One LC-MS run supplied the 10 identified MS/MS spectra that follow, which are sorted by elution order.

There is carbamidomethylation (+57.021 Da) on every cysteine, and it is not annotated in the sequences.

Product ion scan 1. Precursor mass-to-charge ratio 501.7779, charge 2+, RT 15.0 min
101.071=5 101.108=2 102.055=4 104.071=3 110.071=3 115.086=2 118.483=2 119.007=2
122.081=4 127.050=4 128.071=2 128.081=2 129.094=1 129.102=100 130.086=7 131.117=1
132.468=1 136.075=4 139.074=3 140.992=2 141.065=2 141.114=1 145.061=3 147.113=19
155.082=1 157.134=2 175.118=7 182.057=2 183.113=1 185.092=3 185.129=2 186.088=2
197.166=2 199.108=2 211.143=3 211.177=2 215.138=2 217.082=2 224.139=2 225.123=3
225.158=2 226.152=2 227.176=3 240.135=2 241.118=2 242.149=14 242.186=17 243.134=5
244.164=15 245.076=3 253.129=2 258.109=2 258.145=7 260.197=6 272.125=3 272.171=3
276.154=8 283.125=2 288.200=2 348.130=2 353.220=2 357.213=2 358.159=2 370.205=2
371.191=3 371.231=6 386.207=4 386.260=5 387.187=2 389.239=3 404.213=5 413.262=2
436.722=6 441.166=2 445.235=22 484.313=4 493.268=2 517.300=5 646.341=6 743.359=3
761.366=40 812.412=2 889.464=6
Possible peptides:
* LKDEIQEK	confident
Peak identities:
y1	147.113
y2	276.154
y3	404.213
y4	517.300
y5	646.341
y6	761.366
y7	889.464
y7 2+	445.235
b2	242.186
b3	357.213
y1-H2O	129.102
y1-NH3	130.086
y2-H2O	258.145
y3-H2O	386.207
y3-NH3	387.187
y6-H2O	743.359
y7-NH3 2+	436.722
b2-NH3	225.158
prec-NH3 2+	493.268
internal DEI	358.159
internal EIQ	371.191
imm Q	101.071
imm K	101.108
imm E	102.055

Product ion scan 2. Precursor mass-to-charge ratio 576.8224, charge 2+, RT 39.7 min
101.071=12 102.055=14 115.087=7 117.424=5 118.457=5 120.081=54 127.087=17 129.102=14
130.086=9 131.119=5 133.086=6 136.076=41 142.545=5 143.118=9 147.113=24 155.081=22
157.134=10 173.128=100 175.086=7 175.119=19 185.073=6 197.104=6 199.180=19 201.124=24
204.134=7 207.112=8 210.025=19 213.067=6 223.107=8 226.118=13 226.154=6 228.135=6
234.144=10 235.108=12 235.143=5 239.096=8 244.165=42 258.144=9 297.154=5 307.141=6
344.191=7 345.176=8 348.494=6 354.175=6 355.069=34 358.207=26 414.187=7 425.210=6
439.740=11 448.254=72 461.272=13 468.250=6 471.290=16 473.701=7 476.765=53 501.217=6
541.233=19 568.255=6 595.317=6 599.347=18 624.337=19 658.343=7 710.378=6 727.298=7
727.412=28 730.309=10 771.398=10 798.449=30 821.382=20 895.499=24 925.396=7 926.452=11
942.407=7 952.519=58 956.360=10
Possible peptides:
* SLGPAQQINPK	confident
Peak identities:
y1	147.113
y2	244.165
y3	358.207
y4	471.290
y5	599.347
y6	727.412
y7	798.449
y8	895.499
y8 2+	448.254
y9	952.519
y9 2+	476.765
b2	201.124
b3	258.144
y1-H2O	129.102
y1-NH3	130.086
y2-H2O	226.154
y6-NH3	710.378
y8-NH3 2+	439.740
y9-NH3 2+	468.250
a2	173.128
internal GP-CO	127.087
internal GP	155.081
internal GPA	226.118
internal IN	228.135
internal PAQ	297.154
internal GPAQ	354.175
imm Q	101.071

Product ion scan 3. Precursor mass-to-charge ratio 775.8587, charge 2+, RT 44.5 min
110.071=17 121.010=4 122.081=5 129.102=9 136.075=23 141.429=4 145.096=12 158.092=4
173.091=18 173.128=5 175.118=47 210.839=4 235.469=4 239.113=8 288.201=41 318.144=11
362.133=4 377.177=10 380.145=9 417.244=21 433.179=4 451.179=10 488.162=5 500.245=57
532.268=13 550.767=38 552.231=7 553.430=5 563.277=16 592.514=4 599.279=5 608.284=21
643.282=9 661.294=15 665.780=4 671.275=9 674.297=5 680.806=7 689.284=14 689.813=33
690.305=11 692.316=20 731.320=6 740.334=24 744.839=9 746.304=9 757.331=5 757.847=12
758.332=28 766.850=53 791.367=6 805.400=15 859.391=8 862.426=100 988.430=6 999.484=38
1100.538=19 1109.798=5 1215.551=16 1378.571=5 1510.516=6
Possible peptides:
* ATYDTHGLESVSDR	confident
Peak identities:
y1	175.118
y3	377.177
y5	563.277
y6	692.316
y7	805.400
y8	862.426
y9	999.484
y9 2+	500.245
y10	1100.538
y10 2+	550.767
y11	1215.551
y11 2+	608.284
y12 2+	689.813
y13 2+	740.334
b2	173.091
b4	451.179
b5	552.231
b6	689.284
b7	746.304
b8	859.391
b9	988.430
y1-NH3	158.092
y11-H2O 2+	599.279
y12-H2O 2+	680.806
y13-H2O 2+	731.320
b3-H2O	318.144
b6-H2O	671.275
a2	145.096
a6	661.294
prec-H2O 2+	766.850
internal TH	239.113
internal TYD-H2O	362.133
internal TYD	380.145
imm H	110.071
imm Y	136.075

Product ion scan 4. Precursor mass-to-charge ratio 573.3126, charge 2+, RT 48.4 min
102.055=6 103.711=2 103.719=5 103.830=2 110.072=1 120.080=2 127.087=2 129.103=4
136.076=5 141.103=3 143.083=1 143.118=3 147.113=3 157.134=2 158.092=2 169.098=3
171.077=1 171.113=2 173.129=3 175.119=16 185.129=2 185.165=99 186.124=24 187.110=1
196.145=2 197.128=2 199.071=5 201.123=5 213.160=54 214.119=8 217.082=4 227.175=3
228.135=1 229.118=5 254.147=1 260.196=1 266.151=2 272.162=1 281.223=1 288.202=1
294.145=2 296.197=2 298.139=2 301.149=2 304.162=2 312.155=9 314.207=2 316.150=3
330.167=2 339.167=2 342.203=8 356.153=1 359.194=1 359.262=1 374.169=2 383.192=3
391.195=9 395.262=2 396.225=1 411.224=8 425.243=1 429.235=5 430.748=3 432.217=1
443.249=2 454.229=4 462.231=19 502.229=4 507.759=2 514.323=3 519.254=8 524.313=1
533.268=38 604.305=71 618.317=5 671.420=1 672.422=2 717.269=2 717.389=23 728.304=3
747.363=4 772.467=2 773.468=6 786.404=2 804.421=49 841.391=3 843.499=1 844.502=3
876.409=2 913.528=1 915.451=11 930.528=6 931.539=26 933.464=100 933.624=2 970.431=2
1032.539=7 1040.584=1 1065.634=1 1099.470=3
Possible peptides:
* LVESLAAASER	confident
Peak identities:
y1	175.119
y2	304.162
y3	391.195
y4	462.231
y5	533.268
y6	604.305
y7	717.389
y7 2+	359.194
y8	804.421
y9	933.464
y10	1032.539
b2	213.160
b3	342.203
b4	429.235
y1-NH3	158.092
y3-NH3	374.169
y6-NH3 2+	294.145
y8-H2O	786.404
y9-H2O	915.451
y10-H2O 2+	507.759
b4-H2O	411.224
b5-H2O	524.313
a2	185.165
a3	314.207
internal AA	143.083
internal LA-CO	157.134
internal SL-CO	173.129
internal LA	185.129
internal ES-H2O	199.071
internal SL	201.123
internal AAA	214.119
internal ES	217.082
internal VE	229.118
internal SLA	272.162
internal VES-H2O	298.139
internal AAAS	301.149
internal ESL-H2O	312.155
internal VES	316.150
internal ESL	330.167
imm E	102.055
Further peaks fit a co-eluting peptide: KPEEDELEEVSQER, charge 3, m/z 572.94; its peaks: y3 432.217, y4 519.254, y5 618.317, y6 747.363, b7 841.391, y7 876.409, b8 970.431

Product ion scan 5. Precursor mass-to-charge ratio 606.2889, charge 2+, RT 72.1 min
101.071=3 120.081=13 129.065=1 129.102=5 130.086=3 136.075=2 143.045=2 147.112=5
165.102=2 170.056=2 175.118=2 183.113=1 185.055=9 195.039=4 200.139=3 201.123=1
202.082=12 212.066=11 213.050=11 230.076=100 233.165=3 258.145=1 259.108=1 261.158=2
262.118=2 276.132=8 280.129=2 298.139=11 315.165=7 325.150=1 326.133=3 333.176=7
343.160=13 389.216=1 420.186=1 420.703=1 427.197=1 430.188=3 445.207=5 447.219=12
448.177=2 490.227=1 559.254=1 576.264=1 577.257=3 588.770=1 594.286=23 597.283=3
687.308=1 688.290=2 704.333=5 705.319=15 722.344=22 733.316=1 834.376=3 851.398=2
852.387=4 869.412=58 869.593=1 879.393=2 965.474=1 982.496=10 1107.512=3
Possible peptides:
* DNIFQFNGEK	confident
Peak identities:
y1	147.112
y3	333.176
y4	447.219
y5	594.286
y6	722.344
y7	869.412
y8	982.496
b2	230.076
b3	343.160
b4	490.227
b7	879.393
y1-H2O	129.102
y1-NH3	130.086
y2-H2O	258.145
y4-NH3	430.188
y5-NH3	577.257
y6-H2O	704.333
y6-NH3	705.319
y7-H2O	851.398
y7-NH3	852.387
y8-NH3	965.474
b2-H2O	212.066
b2-NH3	213.050
b3-H2O	325.150
b3-NH3	326.133
a2	202.082
a3	315.165
prec-H2O 2+	597.283
internal IF-CO	233.165
internal IF	261.158
internal FN	262.118
internal FQ	276.132
internal IFQ	389.216
imm Q	101.071
imm F	120.081

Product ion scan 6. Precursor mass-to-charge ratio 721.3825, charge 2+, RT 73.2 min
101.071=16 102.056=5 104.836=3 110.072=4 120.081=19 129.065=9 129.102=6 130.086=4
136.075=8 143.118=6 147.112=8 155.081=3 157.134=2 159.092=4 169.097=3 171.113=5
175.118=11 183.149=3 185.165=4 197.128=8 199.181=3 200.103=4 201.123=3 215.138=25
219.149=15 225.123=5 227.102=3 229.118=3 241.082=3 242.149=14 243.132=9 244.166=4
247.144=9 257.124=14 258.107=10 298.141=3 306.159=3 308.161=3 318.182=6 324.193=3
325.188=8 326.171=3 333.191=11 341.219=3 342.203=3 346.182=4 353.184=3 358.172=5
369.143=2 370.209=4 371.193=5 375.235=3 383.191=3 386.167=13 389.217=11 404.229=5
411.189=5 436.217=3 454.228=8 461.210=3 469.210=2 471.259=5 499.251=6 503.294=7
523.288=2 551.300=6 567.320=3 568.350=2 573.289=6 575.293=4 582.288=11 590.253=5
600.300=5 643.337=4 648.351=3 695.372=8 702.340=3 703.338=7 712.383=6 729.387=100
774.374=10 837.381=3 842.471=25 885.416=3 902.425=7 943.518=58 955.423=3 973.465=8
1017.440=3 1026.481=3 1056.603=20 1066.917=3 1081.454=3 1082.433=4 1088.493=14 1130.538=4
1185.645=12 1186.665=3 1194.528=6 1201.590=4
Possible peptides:
* GAQELTLPEGASLR	fairly confident
Peak identities:
y1	175.118
y3	375.235
y5	503.294
y7	729.387
y8	842.471
y9	943.518
y10	1056.603
y11	1185.645
b2	129.065
b3	257.124
b4	386.167
b5	499.251
b6	600.300
y12-H2O 2+	648.351
b4-NH3	369.143
b6-H2O	582.288
b7-H2O	695.372
a2	101.071
a4	358.172
prec-H2O 2+	712.383
internal LT-H2O	197.128
internal AQ	200.103
internal SL	201.123
internal LT	215.138
internal EL-H2O	225.123
internal PE	227.102
internal EL	243.132
internal QE	258.107
internal QEL-H2O	353.184
internal QEL	371.193
imm E	102.056
Further peaks fit a co-eluting peptide: AGLLDAQALEDGNR, charge 2, m/z 721.86; its peaks: b3 242.149, y3 346.182, y4 461.210, y5 590.253, y6 703.338, y7 774.374, y8 902.425, y9 973.465, y10 1088.493

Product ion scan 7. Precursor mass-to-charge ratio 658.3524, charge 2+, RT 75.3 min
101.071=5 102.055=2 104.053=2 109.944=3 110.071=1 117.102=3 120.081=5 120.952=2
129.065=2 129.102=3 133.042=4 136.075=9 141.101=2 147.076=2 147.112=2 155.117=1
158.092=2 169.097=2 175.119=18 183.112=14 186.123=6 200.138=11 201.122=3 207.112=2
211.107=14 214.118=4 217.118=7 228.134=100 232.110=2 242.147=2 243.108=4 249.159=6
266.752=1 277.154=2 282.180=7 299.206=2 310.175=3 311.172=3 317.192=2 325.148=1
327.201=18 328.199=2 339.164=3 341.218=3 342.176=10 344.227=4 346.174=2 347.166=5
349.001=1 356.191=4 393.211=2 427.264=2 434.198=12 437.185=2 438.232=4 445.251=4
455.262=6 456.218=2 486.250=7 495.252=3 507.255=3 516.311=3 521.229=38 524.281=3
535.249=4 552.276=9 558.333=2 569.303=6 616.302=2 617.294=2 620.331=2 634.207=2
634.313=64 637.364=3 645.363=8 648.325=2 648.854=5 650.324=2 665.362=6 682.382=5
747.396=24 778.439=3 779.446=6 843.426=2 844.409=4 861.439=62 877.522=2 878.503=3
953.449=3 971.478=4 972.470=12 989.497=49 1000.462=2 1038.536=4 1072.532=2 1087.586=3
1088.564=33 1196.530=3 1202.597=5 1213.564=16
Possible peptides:
* LNVQNILSSGDR	confident
Peak identities:
y1	175.119
y3	347.166
y4	434.198
y5	521.229
y6	634.313
y7	747.396
y8	861.439
y9	989.497
y9 2+	495.252
y10	1088.564
y11	1202.597
b2	228.134
b3	327.201
b4	455.262
b5	569.303
b6	682.382
y1-NH3	158.092
y6-H2O	616.302
y8-H2O	843.426
y8-NH3	844.409
y9-H2O	971.478
y9-NH3	972.470
y9-H2O 2+	486.250
b2-NH3	211.107
b3-NH3	310.175
b4-NH3	438.232
b5-NH3	552.276
b6-NH3	665.362
b7-NH3	778.439
a2	200.138
a3	299.206
a4	427.264
internal LS-H2O	183.112
internal NV-CO	186.123
internal LS	201.122
internal NV	214.118
internal QN	243.108
internal NIL	341.218
internal NVQ	342.176
internal QNI	356.191
internal NVQN	456.218
imm Q	101.071

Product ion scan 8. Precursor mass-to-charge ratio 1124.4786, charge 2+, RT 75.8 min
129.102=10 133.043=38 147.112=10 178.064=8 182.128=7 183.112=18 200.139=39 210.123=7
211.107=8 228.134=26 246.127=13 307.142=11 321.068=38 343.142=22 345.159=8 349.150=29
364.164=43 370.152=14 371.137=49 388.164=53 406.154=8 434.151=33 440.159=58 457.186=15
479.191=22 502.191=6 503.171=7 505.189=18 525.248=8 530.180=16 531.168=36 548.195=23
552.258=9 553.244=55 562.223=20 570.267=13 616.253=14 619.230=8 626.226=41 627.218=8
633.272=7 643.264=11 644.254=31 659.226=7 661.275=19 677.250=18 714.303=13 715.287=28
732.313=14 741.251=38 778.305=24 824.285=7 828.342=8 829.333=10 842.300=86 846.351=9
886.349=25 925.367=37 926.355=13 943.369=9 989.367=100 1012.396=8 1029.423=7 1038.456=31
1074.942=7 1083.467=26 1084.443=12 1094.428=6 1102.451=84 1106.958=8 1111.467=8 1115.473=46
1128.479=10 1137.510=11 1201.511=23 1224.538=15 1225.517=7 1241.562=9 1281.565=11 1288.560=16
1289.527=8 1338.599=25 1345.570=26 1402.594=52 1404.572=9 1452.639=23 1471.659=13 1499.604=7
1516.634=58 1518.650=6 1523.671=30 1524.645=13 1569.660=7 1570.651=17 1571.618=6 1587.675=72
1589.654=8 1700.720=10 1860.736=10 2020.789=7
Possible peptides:
* QVCCIANGGSVLFTDM[+15.9949]DGCK	confident
Peak identities:
y1	147.112
y2	307.142
y3	364.164
y4	479.191
y5	626.226
y6	741.251
y7	842.300
y8	989.367
y9	1102.451
y10	1201.511
y11	1288.560
y12	1345.570
y13	1402.594
y14	1516.634
y15	1587.675
b2	228.134
b3	388.164
b4	548.195
b5	661.275
b6	732.313
b7	846.351
y1-H2O	129.102
y5-CH4SO	562.223
y6-CH4SO	677.250
y7-CH4SO	778.305
y7-H2O	824.285
y8-CH4SO	925.367
y9-CH4SO	1038.456
y9-H2O	1084.443
y12-CH4SO	1281.565
y13-CH4SO	1338.599
y14-CH4SO	1452.639
y14-NH3	1499.604
y15-CH4SO	1523.671
y15-H2O	1569.660
y15-NH3	1570.651
b2-H2O	210.123
b2-NH3	211.107
b3-H2O	370.152
b3-NH3	371.137
b4-H2O	530.180
b4-NH3	531.168
b5-H2O	643.264
b5-NH3	644.254
b6-H2O	714.303
b6-NH3	715.287
b7-H2O	828.342
b7-NH3	829.333
b8-NH3	886.349
b9-NH3	943.369
b10-H2O	1029.423
b11-H2O	1128.479
b12-H2O	1241.562
a2	200.139
prec-H2O 2+	1115.473
internal CC	321.068
internal CIA	345.159
internal CCI	434.151
internal CCIA	505.189
imm C(cam)	133.043

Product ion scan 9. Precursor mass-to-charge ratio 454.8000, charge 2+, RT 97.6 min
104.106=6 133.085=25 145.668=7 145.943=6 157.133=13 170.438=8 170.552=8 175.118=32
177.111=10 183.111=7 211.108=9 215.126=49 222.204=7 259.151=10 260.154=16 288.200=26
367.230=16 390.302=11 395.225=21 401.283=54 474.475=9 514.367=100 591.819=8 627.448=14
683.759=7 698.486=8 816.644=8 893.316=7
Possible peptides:
* [-17.0265]-QVALLLLR	confident
Peak identities:
y1	175.118
y2	288.200
y3	401.283
y4	514.367
y5	627.448
y6	698.486
b2	211.108
b4	395.225
a2	183.111
a4	367.230

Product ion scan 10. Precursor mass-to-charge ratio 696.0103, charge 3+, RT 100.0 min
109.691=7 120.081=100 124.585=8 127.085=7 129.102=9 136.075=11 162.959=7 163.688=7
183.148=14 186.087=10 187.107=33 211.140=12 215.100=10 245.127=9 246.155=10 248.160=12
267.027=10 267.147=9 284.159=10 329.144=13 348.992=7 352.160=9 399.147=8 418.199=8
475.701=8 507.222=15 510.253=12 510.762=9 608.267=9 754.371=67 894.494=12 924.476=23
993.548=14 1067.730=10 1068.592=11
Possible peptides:
* DVNAEEPIFFGLPFFDTK	fairly confident
Peak identities:
y2	248.160
y2 2+	124.585
y4	510.253
y6	754.371
y8	924.476
b2	215.100
b3	329.144
y1-H2O	129.102
a2	187.107
internal NA	186.087
internal PF	245.127
internal PFFD	507.222
internal PFFDT	608.267
imm F	120.081

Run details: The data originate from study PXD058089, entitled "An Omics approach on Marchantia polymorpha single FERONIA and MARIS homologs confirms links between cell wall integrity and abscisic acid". The sample under study is from Marchantia polymorpha. Experimental condition: run type: fraction series; material: thallus with rhizoids; pooled conditions: Tak-1, Tak-2, Mpfer-1, Mpmri-1; extract: strong cation exchange fractionation; fraction: SCX fraction 6. Proteins were proteolysed with trypsin. MS2 spectra: HCD, acquired on Q Exactive Plus.